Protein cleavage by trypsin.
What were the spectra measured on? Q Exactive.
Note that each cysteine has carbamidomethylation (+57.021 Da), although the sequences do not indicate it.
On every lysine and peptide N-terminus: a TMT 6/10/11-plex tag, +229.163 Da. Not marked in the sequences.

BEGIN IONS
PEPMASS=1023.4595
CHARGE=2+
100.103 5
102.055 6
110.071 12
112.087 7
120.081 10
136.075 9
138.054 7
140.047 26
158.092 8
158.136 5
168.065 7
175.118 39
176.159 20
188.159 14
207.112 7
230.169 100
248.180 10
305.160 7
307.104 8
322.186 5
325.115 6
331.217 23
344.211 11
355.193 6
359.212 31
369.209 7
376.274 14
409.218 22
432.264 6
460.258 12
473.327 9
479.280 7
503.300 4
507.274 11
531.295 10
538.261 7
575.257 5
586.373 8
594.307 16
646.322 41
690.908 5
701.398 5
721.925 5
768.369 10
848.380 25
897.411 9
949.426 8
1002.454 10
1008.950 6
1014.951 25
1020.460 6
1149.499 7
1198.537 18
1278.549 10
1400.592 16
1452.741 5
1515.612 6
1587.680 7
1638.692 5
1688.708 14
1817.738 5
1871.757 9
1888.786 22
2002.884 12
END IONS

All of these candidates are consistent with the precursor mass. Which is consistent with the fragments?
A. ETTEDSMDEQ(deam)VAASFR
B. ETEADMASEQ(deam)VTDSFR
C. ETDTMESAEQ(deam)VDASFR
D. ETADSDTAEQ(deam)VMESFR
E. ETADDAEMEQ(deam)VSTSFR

Pick D, ETADSDTAEQ(deam)VMESFR.

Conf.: 0.99
Marked peaks: 102.055 immonium E, 112.087 immonium R-17, 120.081 immonium F, 158.092 y1-17, 175.118 y1, 230.169 whole tag, 305.160 y2-17, 322.186 y2, 331.217 a1, 359.212 b1, 409.218 y3, 432.264 a2, 460.258 b2, 503.300 a3, 531.295 b3, 538.261 y4, 646.322 b4, 768.369 y6, 848.380 b6, 897.411 y7, 949.426 b7, 1002.454 b8-18, 1014.951 parent-17^2, 1020.460 b8, 1149.499 b9, 1198.537 y10, 1278.549 b10, 1400.592 y12, 1515.612 y13